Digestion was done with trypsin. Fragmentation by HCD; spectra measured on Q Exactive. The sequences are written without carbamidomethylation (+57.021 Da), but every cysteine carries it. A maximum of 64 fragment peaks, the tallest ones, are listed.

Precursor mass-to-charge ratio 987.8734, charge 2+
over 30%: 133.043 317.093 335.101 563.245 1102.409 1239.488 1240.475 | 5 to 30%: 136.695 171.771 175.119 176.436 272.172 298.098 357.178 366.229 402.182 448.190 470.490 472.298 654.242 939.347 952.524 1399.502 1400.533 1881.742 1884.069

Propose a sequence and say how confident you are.
SSCIQCHYCTDMCPR (prob. 99%)

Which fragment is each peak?
* 563.245 = y4
* 1102.409 = y8
* 133.043 = immonium C(cam)
* 317.093 = b3-H2O
* 1239.488 = y9
* 335.101 = b3
* 939.347 = y7
* 448.190 = b4
* 1399.502 = y10
* 175.119 = y1
* 402.182 = int. CIQ
* 272.172 = y2
* 298.098 = int. CH

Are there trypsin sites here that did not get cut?
No, none.

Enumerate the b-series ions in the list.
b3 and b4.